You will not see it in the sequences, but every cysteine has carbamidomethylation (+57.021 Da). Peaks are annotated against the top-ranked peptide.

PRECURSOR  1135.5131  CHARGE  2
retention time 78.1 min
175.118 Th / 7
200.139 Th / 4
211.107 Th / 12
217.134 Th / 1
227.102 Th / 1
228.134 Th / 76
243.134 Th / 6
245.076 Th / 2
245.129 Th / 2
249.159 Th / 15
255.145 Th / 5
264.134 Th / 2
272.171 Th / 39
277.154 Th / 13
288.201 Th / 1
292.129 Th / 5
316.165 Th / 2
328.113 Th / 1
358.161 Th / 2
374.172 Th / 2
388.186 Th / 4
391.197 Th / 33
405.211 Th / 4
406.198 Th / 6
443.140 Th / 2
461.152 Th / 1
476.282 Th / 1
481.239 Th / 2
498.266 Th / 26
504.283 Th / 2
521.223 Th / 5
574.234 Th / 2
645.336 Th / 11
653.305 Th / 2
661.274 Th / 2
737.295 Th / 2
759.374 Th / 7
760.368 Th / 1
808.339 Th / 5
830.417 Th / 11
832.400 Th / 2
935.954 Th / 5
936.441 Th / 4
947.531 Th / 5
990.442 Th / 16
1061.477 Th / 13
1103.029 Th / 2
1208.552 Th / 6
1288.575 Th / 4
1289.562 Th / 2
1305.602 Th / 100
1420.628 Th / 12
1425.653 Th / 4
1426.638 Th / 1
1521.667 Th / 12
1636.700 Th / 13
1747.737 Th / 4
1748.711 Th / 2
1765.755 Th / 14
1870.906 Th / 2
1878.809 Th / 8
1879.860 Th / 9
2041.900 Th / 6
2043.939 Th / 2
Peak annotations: 175.118: y1; 272.171: y2; 498.266: y4; 645.336: y5; 759.374: y6; 830.417: y7; 990.442: y8; 1305.602: y11; 653.305: y11++; 1420.628: y12; 1521.667: y13; 1636.700: y14; 1765.755: y15; 1878.809: y16; 2041.900: y17; 228.134: b2; 391.197: b3; 504.283: b4; 1061.477: b9; 1208.552: b10; 255.145: y2-NH3; 481.239: y4-NH3; 1288.575: y11-NH3; 1747.737: y15-H2O; 1748.711: y15-NH3; 211.107: b2-NH3; 374.172: b3-NH3; 200.139: a2; 476.282: a4; 217.134: PF-CO internal; 227.102: PE internal; 243.134: LE internal; 245.076: ED internal; 245.129: PF internal; 249.159: YL-CO internal; 264.134: QY-CO internal; 277.154: YL internal; 292.129: QY internal; 316.165: PFA internal; 358.161: LED internal; 388.186: YLE-H2O internal; 405.211: QYL internal; 406.198: YLE internal; 461.152: EDTD internal; 521.223: YLED internal; 661.274: PFACAN internal
Best match: VQYLEDTDPFACANFPEPR picked at isotope +1 - very likely
Chemical formula: C101H145N25O33S; Theoretical neutral mass: 2268.0157 Da; Intensity explained: 91%; Source protein: FH1/FH2 domain-containing protein 1 (FHOD1, Q9Y613); Location: 20-38; Taxon: Homo sapiens; Observed mass: 2269.012 Da (M+1 peak)

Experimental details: This one is from Homo sapiens. Sample details: clinical group: rheumatoid arthritis; material: CD56+ NK cells; treatment: tocilizumab; time: 4 months; method: LC-MS/MS Q Exactive. Proteolysis: trypsin. Fragmentation: HCD.